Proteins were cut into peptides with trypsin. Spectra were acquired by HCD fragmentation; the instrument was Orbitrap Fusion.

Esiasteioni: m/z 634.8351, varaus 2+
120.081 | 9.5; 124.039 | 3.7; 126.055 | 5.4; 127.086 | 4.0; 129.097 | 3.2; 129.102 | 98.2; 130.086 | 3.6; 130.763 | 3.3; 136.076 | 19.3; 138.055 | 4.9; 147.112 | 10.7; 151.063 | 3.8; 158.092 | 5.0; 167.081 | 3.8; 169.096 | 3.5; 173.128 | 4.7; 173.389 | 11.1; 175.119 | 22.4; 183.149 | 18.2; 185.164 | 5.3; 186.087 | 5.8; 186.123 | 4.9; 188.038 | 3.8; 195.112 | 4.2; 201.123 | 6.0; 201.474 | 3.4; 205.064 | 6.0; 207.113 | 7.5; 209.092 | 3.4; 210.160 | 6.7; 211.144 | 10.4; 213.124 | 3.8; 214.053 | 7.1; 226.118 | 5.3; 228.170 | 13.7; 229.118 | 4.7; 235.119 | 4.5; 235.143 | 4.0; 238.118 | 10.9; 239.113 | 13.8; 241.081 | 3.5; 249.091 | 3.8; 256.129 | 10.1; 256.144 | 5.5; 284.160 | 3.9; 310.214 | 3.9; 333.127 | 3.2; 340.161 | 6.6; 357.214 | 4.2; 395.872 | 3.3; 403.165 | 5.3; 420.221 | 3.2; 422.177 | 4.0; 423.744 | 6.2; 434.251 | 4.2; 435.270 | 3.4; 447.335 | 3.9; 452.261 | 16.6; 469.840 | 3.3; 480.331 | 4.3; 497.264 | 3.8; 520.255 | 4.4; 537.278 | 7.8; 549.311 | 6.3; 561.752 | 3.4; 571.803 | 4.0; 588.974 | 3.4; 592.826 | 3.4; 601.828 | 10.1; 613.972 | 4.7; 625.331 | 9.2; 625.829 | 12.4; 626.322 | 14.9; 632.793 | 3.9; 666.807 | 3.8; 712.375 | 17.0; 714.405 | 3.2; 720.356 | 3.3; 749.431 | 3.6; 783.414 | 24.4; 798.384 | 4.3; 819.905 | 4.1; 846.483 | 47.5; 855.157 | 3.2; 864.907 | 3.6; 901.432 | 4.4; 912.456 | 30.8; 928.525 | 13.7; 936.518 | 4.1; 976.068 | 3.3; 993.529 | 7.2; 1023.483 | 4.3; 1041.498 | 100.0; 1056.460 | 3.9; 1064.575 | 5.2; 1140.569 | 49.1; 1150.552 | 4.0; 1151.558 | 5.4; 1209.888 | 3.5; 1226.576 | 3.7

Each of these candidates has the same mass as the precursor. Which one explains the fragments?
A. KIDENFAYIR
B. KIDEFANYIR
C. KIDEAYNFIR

C. Matched b and y ion counts: 5 for A, 5 for B and 9 for C.

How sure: 0.99
Peak labels: 175.12 y1; 435.27 y3; 549.31 y4; 712.38 y5; 783.41 y6; 912.46 y7; 1140.57 y9; 357.21 b3; 720.36 b6; 158.09 y1-NH3; 625.83 precursor-H2O^2; 626.32 precursor-NH3^2; 120.08 immonium F; 136.08 immonium Y